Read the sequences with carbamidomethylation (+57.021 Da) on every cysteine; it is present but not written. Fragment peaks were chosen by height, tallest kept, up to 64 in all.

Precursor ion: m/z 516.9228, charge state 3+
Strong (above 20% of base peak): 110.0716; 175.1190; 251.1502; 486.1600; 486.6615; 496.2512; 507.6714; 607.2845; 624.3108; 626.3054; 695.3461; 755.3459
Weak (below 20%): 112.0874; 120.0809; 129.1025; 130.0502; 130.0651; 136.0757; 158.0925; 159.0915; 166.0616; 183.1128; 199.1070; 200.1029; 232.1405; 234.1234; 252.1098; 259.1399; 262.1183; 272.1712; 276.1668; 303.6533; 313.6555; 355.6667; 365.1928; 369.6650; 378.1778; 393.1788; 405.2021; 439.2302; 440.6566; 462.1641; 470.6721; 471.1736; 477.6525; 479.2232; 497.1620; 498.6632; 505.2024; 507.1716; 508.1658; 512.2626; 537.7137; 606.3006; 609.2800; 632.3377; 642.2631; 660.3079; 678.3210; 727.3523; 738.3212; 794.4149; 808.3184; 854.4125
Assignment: IHNFNEVAQGYTR
Estimated confidence: confident
Error: -1.0 ppm; Cleavages seen: 11 of 12; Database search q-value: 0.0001; Neutral mass: 1547.747 Da; Stretches of unproven order: I1-H2
Peak annotations:
110.0716	imm H
112.0874	imm R-NH3
120.0809	imm F
136.0757	imm Y
158.0925	y1-NH3
175.1190	y1
200.1029	internal AQ
234.1234	internal NF-CO
251.1502	b2
252.1098	internal HN
259.1399	y2-NH3
262.1183	internal NF
276.1668	y2
303.6533	y5-H2O^2
313.6555	b5^2
365.1928	b3
369.6650	b6-NH3^2
378.1778	b6^2
439.2302	y3
479.2232	y4-NH3
496.2512	y4
505.2024	internal NFNE
512.2626	b4
606.3006	y5-H2O
607.2845	y5-NH3
609.2800	b5-NH3
624.3108	y5
626.3054	b5
678.3210	y6-NH3
695.3461	y6
727.3523	a6
738.3212	b6-NH3
755.3459	b6
794.4149	y7
854.4125	b7

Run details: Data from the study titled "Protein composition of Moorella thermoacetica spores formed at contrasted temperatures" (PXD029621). The sample is from Moorella thermoacetica ATCC 39073. The study asks how sporulation temperature affects the structure and protein composition of Moorella thermoacetica spores. Spores were produced at the optimal (55 °C) or low-limit (45 °C) temperature, and total spore protein extracts were compared by label-free shotgun proteomics on three biological replicates per temperature. The digest was prepared with trypsin. Instrument: Exactive Plus (fragmentation by HCD).